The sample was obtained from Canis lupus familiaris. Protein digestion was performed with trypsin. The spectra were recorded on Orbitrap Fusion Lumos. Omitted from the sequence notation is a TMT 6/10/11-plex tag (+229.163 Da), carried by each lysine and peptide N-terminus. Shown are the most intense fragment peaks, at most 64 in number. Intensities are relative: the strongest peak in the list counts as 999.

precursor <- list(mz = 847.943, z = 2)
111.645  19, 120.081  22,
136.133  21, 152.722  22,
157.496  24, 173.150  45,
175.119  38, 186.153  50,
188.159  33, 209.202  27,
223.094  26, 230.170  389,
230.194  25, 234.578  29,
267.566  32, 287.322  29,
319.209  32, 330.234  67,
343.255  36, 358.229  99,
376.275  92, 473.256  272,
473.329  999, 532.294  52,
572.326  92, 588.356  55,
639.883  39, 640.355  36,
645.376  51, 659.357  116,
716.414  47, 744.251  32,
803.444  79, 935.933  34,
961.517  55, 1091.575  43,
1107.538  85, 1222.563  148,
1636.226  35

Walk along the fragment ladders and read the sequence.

Precursor record: m/z 847.943 | charge 2+ | neutral mass 1693.871 Da.

The y ladder begins at 19.018 (water plus a proton) and is read from the C-terminus:
y1 376.275: +357.257 = K(+229.16)
y2 473.329: +97.054 = P
y3 588.356: +115.027 = D
Remainder from the last y ion to MH+: 1106.52 = an unresolved gap

The b ladder begins at 1.007 (a proton) and is read from the N-terminus:
b1 358.229: +357.222 = Q with the terminal +229.16
b2 473.256: +115.027 = D
b3 572.326: +99.070 = V
b4 659.357: +87.031 = S
b? 1107.538: +448.181 = an unresolved gap
b? 1222.563: +115.025 = D
What is left from the last b ion to MH+ less water: 454.31 = a gap, perhaps K(+229.16) + P

Putting the steps together: QDVS<448.181>DPK. This is not a full sequence.

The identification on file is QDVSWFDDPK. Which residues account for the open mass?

WFD accounts for the 448.181 gap (calc. 448.175).
Calculated mass 1693.872 Da; observed 1693.871 Da.

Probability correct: 99%
Fragment matches:
ion	m/z
y1+ +K	376.275
y2+ +P	473.329
y3+ +D	588.356
b1+ +Q	358.229
b2+ +D	473.256
b3+ +V	572.326
b4+ +S	659.357
b7+ +WFD	1107.538
b8+ +D	1222.563
a1+	330.234
imm. F	120.081
cleaved tag	230.170